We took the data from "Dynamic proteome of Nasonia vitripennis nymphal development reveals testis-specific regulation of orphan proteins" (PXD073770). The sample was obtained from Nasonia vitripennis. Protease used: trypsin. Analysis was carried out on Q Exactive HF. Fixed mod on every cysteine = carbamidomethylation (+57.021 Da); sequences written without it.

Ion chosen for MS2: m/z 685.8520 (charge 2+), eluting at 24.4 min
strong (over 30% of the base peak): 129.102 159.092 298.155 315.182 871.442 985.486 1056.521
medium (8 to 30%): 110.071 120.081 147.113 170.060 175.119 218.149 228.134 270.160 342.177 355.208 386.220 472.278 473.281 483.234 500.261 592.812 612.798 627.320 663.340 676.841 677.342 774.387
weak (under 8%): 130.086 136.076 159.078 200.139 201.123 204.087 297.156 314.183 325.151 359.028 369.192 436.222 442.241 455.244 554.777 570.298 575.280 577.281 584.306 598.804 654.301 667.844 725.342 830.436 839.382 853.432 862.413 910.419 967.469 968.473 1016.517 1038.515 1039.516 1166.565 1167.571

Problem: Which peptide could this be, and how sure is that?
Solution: WKANPFGGASHAK [0.99]

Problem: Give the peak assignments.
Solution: 110.07 = immonium H, 120.08 = immonium F, 129.10 = y1-H2O, 130.09 = y1-NH3, 147.11 = y1, 159.08 = internal AS, 159.09 = immonium W, 200.14 = y2-H2O, 201.12 = y2-NH3, 218.15 = y2, 298.16 = b2-NH3, 314.18 = internal KAN, 315.18 = b2, 355.21 = y3, 369.19 = b3-NH3, 386.22 = b3, 436.22 = y9^2, 442.24 = y4, 483.23 = b4-NH3, 500.26 = b4, 570.30 = y6, 577.28 = b11^2, 592.81 = y12^2, 612.80 = b12^2, 627.32 = y7, 676.84 = precursor-H2O^2, 677.34 = precursor-NH3^2, 774.39 = y8, 853.43 = y9-H2O, 871.44 = y9, 967.47 = y10-H2O, 985.49 = y10, 1038.52 = y11-H2O, 1039.52 = y11-H2O 13C, 1056.52 = y11

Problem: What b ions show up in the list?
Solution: b2, b3, b4, b11 and b12.

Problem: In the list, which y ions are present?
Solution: y1, y2, y3, y4, y6, y7, y8, y9, y10, y11 and y12.

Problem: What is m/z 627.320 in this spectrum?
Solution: The peak at m/z 627.320 is assigned to y7, which represents the last 7 residues (GGASHAK), charge 1+.

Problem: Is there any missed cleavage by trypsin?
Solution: 1 altogether: after K2.